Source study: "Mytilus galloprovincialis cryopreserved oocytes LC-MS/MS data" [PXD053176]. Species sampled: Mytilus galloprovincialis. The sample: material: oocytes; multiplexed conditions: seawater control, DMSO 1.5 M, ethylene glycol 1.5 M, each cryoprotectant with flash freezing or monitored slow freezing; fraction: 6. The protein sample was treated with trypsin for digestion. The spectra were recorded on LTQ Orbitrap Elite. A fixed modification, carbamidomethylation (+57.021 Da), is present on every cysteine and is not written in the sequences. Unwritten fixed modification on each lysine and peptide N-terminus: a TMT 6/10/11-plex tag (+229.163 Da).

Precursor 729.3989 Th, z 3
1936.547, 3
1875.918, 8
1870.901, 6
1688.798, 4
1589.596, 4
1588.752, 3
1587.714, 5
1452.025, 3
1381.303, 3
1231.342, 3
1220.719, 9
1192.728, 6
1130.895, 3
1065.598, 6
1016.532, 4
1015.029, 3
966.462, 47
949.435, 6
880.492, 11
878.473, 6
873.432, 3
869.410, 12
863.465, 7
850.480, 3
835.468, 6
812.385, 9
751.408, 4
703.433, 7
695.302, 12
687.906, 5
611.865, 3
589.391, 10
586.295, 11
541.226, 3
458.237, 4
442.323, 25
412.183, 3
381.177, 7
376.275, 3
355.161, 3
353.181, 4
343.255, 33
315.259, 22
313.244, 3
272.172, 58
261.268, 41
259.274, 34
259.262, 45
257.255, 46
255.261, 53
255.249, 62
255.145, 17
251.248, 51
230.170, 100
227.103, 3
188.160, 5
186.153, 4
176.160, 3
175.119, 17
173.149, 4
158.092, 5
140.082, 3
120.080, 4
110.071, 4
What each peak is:
y1 +R 175.119
y2 +P 272.172
y4 +GE 458.237
y5 +Q 586.295
y7 +PE 812.385
y8 +G 869.410
y9 +P 966.462
b1 +I 343.255
b2 +V 442.323
b3 +F 589.391
b4 +N 703.433
b5 +C 863.465
b6 +K 1220.719
b8^2 +PG 687.906
y1-NH3 158.092
y2-NH3 255.145
y9-NH3 949.435
a1 315.259
a5 835.468
a6 1192.728
PEQ internal 355.161
PGPE internal 381.177
GPEQ internal 412.183
PEQGE internal 541.226
Imm-F 120.080
tag ion 230.170
Best candidate: IVFNCKPGPEQGEPR (very strong)
Chemical formula: C91[13C]8H158N24[15N]2O27S; Theoretical neutral mass: 2185.1720 Da; Precursor error: +1.3 ppm; Matched intensity: 48%; Cleavages seen: 12 of 14; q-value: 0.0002; Species: Mytilus galloprovincialis; Neutral mass: 2185.175 Da; Order not shown by the fragments: P9-E10, G12-E13